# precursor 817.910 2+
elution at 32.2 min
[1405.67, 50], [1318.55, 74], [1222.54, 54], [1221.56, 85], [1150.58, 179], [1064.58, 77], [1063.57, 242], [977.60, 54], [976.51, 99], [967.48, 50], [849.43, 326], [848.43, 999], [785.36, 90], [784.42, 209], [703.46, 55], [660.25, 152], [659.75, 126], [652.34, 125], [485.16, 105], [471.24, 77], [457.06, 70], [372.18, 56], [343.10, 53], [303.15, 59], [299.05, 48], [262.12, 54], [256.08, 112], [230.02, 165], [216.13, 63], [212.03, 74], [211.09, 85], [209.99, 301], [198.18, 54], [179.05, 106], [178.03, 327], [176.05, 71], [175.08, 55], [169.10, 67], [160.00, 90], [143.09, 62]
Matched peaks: y1 175.08 | y5 652.34 | y7 848.43 | y8 976.51 | y9 1063.57 | y10 1150.58 | y11 1221.56 | y12 1318.55 | y12^2 660.25 | y13 1405.67 | y13^2 703.46 | b2 230.02 | b5 485.16 | b3-H2O 299.05 | a5 457.06 | y7 iso1 849.43 | y8 iso1 977.60 | y9 iso1 1064.58 | y11 iso1 1222.54
Potential peptides:
1. (cam)-GDSPASSKPVSINYR, 0.60
2. GD(cam)SPASSKPVSINYR, 0.10

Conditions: Protease for the digest: trypsin. Which fragmentation method? HCD. MS2 resolution: low (0.5 m/z tolerance).